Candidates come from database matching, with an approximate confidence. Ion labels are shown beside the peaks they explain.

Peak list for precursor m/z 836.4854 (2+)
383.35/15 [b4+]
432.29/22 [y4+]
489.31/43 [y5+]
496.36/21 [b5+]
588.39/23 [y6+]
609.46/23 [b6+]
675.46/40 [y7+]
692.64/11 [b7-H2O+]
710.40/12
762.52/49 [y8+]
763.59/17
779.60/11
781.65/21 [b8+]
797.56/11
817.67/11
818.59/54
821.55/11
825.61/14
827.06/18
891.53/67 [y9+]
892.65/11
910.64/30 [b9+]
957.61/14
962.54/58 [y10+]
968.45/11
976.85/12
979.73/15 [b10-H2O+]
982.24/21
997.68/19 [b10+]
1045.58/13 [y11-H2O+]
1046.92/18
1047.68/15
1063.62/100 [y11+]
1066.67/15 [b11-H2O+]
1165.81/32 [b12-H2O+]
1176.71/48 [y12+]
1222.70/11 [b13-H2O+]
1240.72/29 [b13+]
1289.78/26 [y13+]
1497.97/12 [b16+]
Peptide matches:
1. IGLVLITAESSVGSGLR	0.99
Mods: none
Monoisotopic mass: 1670.9567 Da
Precursor mass error: -0.3 ppm
Intensity explained: 74%
Cleavages seen: 11 of 16
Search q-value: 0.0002
Observed mass: 1670.956 Da

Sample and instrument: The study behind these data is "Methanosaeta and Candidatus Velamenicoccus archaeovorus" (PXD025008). Sample details: run type: fraction series; organism: Methanosaeta and Candidatus Velamenicoccus archaeovorus (enrichment culture); material: cells; medium: methanogenic medium with limonene as carbon source; extract: 10 000 S pellet (10kS cells); fraction: gel slice 01. For digestion, trypsin was used. Acquisition: CID on LTQ Orbitrap Velos. Fragment masses are of low resolution, good to about 0.5 m/z.